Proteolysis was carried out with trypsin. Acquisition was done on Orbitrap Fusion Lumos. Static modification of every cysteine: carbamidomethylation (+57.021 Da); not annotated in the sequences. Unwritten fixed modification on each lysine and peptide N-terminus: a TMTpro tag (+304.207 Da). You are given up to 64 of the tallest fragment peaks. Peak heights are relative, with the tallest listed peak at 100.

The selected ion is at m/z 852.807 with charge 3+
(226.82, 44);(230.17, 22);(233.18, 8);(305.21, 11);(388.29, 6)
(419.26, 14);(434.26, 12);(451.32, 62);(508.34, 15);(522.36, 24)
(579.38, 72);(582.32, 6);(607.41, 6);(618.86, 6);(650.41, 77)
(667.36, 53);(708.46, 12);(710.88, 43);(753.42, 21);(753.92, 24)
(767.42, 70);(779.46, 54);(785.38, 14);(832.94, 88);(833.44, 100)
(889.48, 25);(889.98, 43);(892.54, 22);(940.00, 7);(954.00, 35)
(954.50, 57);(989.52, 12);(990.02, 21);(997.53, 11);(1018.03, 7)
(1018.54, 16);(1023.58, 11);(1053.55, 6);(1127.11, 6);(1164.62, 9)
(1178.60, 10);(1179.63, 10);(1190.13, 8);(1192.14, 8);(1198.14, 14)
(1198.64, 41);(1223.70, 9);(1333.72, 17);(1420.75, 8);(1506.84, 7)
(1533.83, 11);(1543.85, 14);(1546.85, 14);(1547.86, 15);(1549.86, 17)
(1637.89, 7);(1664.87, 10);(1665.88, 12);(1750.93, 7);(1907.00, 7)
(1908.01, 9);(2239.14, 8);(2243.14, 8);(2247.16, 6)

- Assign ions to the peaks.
  y1 +K at 451.32, y2 +A at 522.36, y3 +G at 579.38, y4 +A at 650.41, y5 +E at 779.46, y6 +I at 892.54, y7 +M at 1023.58, y9 +SL at 1223.70, b1 +N at 419.26, b9 at 1333.72, b9(2+) at 667.36, b10 +S at 1420.75, b10(2+) at 710.88, b11 +L at 1533.83, b11(2+) at 767.42, b12 +M at 1664.87, b12(2+) at 832.94, b13(2+) +I at 889.48, b14 +E at 1907.00, b14(2+) at 954.00, b15(2+) +A at 989.52, b16(2+) +G at 1018.03, b17(2+) +A at 1053.55, cleaved tag at 305.21, b12(2+) M+1 at 833.44, b13(2+) M+1 at 889.98, b14(2+) M+1 at 954.50, b15(2+) M+1 at 990.02, b16(2+) M+1 at 1018.54, b12 M+1 at 1665.88, b14 M+1 at 1908.01

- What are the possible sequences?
  NQFRPLASDSLMIEAGAK
Probability correct: 99%
Likely co-fragmented peptide: EMGYVLTVGK [z=2] - y2 at 508.34, y3 at 607.41, y4 at 708.46, b4 at 785.38, b6 at 997.53